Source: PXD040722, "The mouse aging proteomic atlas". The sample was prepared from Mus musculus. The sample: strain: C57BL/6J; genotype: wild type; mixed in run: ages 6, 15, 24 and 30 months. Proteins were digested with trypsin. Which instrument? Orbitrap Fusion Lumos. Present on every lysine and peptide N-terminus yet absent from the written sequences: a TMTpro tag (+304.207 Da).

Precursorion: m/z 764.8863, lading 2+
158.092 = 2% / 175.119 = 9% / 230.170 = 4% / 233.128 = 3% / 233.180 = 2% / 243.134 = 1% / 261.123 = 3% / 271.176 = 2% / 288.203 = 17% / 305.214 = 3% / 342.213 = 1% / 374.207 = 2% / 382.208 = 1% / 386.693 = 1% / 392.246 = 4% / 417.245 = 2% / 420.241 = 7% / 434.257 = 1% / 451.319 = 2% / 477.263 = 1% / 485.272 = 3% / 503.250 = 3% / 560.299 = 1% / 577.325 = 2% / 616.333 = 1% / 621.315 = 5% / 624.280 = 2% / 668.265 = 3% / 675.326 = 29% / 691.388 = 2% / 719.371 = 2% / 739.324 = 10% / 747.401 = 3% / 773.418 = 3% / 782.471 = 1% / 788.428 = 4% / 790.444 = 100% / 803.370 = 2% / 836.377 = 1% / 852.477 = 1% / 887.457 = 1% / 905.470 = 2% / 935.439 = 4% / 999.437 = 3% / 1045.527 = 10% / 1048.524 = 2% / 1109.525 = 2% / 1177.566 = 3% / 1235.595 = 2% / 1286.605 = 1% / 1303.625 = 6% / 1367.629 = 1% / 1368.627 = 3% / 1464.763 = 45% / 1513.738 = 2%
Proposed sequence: DGM[+15.9949]DPYIELR
Reliability: 0.99
PTMs: oxidation on M3 | Elemental formula: C60[13C]7H106N14[15N]2O22S | Calculated mass: 1527.7564 Da | Precursor error: +1.1 ppm | Intensity explained: 69% | Organism: Mus musculus | Precursor neutral mass: 1527.758 Da | Cleavage: one end was not made by the enzyme | Stretches of unproven order: none
Annotation: 158.092 [y1-NH3+]; 175.119 [y1+]; 233.128 [internal-PY-CO]; 243.134 [internal-IE]; 261.123 [internal-PY]; 271.176 [y2-NH3+]; 288.203 [y2+]; 305.214 [whole tag]; 374.207 [internal-PYI]; 392.246 [a1+]; 417.245 [y3+]; 420.241 [b1+]; 477.263 [b2+]; 503.250 [internal-PYIE]; 560.299 [b3-CH4SO+]; 616.333 [internal-PYIEL]; 675.326 [b4-CH4SO+]; 739.324 [b4+]; 773.418 [y6-NH3+]; 790.444 [y6+]; 836.377 [b5+]; 887.457 [y7-H2O+]; 905.470 [y7+]; 935.439 [b6-CH4SO+]; 999.437 [b6+]; 1045.527 [y9-CH4SO+]; 1048.524 [b7-CH4SO+]; 1109.525 [y9+]; 1177.566 [b8-CH4SO+]